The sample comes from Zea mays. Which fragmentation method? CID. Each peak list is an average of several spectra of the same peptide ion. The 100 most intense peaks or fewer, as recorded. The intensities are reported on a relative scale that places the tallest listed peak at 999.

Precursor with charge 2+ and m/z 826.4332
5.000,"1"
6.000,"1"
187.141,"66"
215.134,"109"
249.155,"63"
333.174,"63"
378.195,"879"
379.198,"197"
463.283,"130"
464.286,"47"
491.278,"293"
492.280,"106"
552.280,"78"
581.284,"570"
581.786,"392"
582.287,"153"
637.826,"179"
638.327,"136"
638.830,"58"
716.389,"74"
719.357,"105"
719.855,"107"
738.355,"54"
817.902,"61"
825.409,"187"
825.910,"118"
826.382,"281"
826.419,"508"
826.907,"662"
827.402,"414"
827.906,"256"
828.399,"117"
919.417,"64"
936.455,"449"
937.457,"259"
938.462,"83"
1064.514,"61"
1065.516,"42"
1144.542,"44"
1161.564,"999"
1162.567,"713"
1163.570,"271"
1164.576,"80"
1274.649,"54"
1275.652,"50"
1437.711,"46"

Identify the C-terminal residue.
Lysine (K).

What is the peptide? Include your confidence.
1. TIYIPQPTWGNHPK (99%)

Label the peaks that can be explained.
187.14 a2; 215.13 b2; 378.20 b3; 379.20 b3 isotope; 463.28 a4; 464.29 a4 isotope; 491.28 b4; 492.28 b4 isotope; 552.28 y5; 581.28 y10++; 581.79 y10++ isotope; 582.29 y10++ 2nd isotope; 637.83 y11++; 638.33 y11++ isotope; 638.83 y11++ 2nd isotope; 716.39 b6; 719.36 y12++; 719.86 y12++ isotope; 738.36 y6; 817.90 prec-NH3++; 826.42 prec++; 826.91 prec++ isotope; 827.40 prec++ 2nd isotope; 827.91 prec++ 3rd isotope; 919.42 y8-NH3; 936.46 y8; 937.46 y8 isotope; 938.46 y8 2nd isotope; 1064.51 y9; 1065.52 y9 isotope; 1144.54 y10-NH3; 1161.56 y10; 1162.57 y10 isotope; 1163.57 y10 2nd isotope; 1164.58 y10 3rd isotope; 1274.65 y11; 1275.65 y11 isotope; 1437.71 y12